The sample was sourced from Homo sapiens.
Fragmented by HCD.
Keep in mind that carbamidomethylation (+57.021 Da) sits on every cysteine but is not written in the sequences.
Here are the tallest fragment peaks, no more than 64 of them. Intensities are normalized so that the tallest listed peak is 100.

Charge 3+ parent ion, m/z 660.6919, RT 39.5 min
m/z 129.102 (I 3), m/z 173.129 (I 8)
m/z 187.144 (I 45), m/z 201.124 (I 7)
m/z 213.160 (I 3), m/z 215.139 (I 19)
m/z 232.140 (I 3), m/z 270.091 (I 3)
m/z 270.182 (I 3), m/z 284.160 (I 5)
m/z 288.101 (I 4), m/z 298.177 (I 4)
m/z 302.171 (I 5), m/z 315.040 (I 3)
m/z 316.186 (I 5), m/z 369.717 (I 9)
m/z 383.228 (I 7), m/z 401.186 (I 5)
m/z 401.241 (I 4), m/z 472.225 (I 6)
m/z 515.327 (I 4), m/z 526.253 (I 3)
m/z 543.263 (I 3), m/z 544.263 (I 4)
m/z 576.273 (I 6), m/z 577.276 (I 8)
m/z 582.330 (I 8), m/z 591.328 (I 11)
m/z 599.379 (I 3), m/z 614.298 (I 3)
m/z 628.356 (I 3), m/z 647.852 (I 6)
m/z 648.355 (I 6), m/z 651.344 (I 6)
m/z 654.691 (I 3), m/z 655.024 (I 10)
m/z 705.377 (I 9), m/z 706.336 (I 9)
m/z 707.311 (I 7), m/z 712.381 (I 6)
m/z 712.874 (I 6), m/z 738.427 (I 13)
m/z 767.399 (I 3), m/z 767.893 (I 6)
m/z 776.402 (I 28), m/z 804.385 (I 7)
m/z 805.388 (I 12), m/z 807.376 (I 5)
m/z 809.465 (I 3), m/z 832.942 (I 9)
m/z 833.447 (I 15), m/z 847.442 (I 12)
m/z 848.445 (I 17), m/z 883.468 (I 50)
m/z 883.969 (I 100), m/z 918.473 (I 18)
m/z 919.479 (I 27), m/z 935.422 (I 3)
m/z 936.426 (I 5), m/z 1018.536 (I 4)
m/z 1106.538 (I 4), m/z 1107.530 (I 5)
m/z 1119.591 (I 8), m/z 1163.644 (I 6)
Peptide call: TITIQEMPEKAPAGQLPR
P(correct): 90%
Mods: none | Chemical formula: C86H146N24O27S | Protein match: DNA replication licensing factor MCM3 (MCM3, P25205) | Residues: 198-215
Assignments: a2 187.144; b2 215.139; b3-H2O 298.177; b3 316.186; y7(2+) 369.717; y11(2+) 582.330; y12(2+) 647.852; y12(2+) M+1 648.355; parent-H2O(3+) 654.691; y7 738.427; y14-H2O(2+) 767.399; y14-NH3(2+) 767.893; y14(2+) 776.402; y8 809.465; y15(2+) 832.942; y15(2+) M+1 833.447; y16(2+) 883.468; y16(2+) M+1 883.969; y11 1163.644